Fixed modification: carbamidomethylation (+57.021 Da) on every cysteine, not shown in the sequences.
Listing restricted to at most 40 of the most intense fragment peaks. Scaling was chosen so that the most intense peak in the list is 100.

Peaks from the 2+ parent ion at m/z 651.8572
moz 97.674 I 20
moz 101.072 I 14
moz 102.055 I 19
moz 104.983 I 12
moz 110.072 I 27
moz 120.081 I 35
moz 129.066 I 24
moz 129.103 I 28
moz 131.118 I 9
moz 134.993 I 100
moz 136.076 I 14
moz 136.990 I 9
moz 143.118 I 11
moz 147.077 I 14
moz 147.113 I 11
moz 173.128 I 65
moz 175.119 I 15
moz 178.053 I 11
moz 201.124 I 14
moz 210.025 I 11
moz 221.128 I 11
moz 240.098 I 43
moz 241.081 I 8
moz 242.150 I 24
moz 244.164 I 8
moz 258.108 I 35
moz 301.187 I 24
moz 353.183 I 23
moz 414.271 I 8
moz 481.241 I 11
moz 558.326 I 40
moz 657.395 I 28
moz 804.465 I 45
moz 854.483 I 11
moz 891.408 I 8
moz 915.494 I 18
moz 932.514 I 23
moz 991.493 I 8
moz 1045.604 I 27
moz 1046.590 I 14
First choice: EQLQFVGSIGPK, 0.99
Theoretical neutral mass: 1301.6980 Da
Precursor error: +1.5 ppm
Protein: Uncharacterized protein (LtaPh_0508800, A0A640K953)
Protein positions: 104-115
Species: Leishmania tarentolae
Measured neutral mass: 1301.700 Da
Residues whose order the peaks leave open: E1-Q2, G7-S8
Ion assignments: {"y1": 147.113, "y2": 244.164, "y3": 301.187, "y4": 414.271, "y6": 558.326, "y7": 657.395, "y8": 804.465, "y9": 932.514, "y10": 1045.604, "b2": 258.108, "y1-H2O": 129.103, "y9-NH3": 915.494, "b2-H2O": 240.098, "b2-NH3": 241.081, "b3-H2O": 353.183, "b4-H2O": 481.241, "a1": 102.055, "internal SI-CO": 173.128, "internal SI": 201.124, "internal QL": 242.150, "Q immonium": 101.072, "F immonium": 120.081}

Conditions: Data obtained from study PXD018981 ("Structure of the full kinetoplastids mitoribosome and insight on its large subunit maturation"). Organisms in this study: Leishmania tarentolae and Trypanosoma cruzi cruzi. Proteins were digested with trypsin. The peptide ions were fragmented by HCD; the mass spectrometer was Q Exactive.